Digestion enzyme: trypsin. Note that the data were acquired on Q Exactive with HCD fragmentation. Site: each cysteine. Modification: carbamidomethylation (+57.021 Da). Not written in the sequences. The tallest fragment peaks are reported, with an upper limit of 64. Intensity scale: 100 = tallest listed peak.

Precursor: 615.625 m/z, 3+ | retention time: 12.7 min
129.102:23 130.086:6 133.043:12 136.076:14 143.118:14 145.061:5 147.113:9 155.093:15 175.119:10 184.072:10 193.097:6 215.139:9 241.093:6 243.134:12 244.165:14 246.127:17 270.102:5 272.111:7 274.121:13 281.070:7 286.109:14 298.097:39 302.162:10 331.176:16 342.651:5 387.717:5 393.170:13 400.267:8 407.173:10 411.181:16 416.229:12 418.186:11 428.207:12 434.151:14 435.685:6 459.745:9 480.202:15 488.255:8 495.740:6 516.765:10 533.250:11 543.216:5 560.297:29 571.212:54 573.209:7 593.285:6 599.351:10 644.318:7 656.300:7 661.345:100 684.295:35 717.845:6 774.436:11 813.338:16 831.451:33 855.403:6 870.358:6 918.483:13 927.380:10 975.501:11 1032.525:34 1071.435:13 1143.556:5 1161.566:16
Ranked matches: {"HCLCLEGGSGITCRPK": "99%"}
Modifications: only the fixed ones; Chemical formula: C74H125N25O24S3; Theoretical neutral mass: 1843.8491 Da; Explained intensity: 81%; Stretches of unproven order: H1-C2
Fragment assignments:
129.102 23 y1-H2O
130.086 6 y1-NH3
133.043 12 immonium C(cam)
136.076 14 unassigned
143.118 14 unassigned
145.061 5 internal GS
147.113 9 y1
155.093 15 unassigned
175.119 10 unassigned
184.072 10 unassigned
193.097 6 unassigned
215.139 9 internal IT
241.093 6 unassigned
243.134 12 internal LE
244.165 14 y2
246.127 17 internal CL-CO
270.102 5 a2
272.111 7 unassigned
274.121 13 internal CL
281.070 7 unassigned
286.109 14 b4++
298.097 39 b2
302.162 10 unassigned
331.176 16 y5++
342.651 5 b5++
387.717 5 y6++
393.170 13 b3-H2O
400.267 8 y3
407.173 10 b6++
411.181 16 b3
416.229 12 y7++
418.186 11 internal TCR
428.207 12 unassigned
434.151 14 internal CLC
435.685 6 b7++
459.745 9 y8++
480.202 15 unassigned
488.255 8 y9++
495.740 6 unassigned
516.765 10 y10++
533.250 11 unassigned
543.216 5 a4
560.297 29 y4
571.212 54 b4
573.209 7 unassigned
593.285 6 unassigned
599.351 10 unassigned
644.318 7 y5-NH3
656.300 7 a5
661.345 100 y5
684.295 35 b5
717.845 6 y13++
774.436 11 y6
813.338 16 b6
831.451 33 y7
855.403 6 unassigned
870.358 6 b7
918.483 13 y8
927.380 10 b8
975.501 11 y9
1032.525 34 y10
1071.435 13 b10
1143.556 5 y11-H2O
1161.566 16 y11